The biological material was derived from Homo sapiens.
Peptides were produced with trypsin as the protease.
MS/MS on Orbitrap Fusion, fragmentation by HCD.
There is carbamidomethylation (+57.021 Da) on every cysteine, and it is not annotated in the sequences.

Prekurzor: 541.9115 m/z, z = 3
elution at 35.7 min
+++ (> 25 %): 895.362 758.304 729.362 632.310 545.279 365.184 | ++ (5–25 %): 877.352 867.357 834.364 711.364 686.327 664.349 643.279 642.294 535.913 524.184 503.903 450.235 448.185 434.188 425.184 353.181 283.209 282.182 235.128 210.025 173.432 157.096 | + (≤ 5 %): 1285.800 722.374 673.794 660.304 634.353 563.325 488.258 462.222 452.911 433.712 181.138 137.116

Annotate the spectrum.
181.138 is y1 | 488.258 is y4 | 545.279 is y5 | 632.310 is y6 | 729.362 is y7 | 365.184 is y7^2+ | 433.712 is y8^2+ | 673.794 is y12^2+ | 643.279 is b5 | 758.304 is b6 | 895.362 is b7 | 448.185 is b7^2+ | 877.352 is b7-18 | 535.913 is prec-18^3+

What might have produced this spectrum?
DR[+6.0201]DYSDHPSGGSYR[+6.0201]
Chance of being right: 0.99

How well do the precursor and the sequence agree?
A theoretical m/z of 541.9110 puts the error at +0.9 ppm.

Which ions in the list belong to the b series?
b5, b6 and b7.